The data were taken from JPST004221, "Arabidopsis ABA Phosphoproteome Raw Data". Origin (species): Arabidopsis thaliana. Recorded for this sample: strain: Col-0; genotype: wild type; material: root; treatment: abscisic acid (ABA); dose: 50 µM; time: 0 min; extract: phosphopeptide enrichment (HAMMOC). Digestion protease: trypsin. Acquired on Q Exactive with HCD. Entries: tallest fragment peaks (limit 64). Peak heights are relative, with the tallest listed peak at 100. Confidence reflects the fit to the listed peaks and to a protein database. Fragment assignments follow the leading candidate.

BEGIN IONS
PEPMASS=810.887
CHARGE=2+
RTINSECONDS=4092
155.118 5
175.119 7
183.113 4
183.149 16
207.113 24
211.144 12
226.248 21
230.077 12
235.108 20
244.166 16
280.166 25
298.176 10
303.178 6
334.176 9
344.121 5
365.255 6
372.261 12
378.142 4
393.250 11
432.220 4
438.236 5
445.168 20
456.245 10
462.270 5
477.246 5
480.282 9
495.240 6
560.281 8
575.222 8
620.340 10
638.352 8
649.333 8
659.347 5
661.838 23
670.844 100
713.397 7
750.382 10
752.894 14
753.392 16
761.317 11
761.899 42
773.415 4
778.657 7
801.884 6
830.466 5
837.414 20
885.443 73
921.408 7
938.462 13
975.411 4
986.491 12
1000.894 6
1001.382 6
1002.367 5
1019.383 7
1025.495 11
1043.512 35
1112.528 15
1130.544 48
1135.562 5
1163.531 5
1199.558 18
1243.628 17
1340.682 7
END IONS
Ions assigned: y1 175.119, b2-H3PO4 183.113, int LP-CO 183.149, int LP 211.144, b3-H3PO4 280.166, int PLS 298.176, y2 303.178, b3 378.142, b4-H3PO4 393.250, y3 432.220, int PLSGT 456.245, b5-H3PO4 480.282, y4 560.281, b7-H3PO4 638.352, y5 659.347, y12-H2O++ 661.838, y12++ 670.844, prec-H3PO4++ 761.899, prec-H2O++ 801.884, y7 885.443, y8 986.491, y9-H2O 1025.495, y9 1043.512, y10-H2O 1112.528, y10 1130.544, y11 1243.628, y12 1340.682
Candidates:
- S[Phospho]LPLSGTPEVQEQR, firm, 99%
Bond coverage: 11 of 13; Precursor neutral mass: 1619.759 Da; Order not shown by the fragments: S1-L2, P8-E9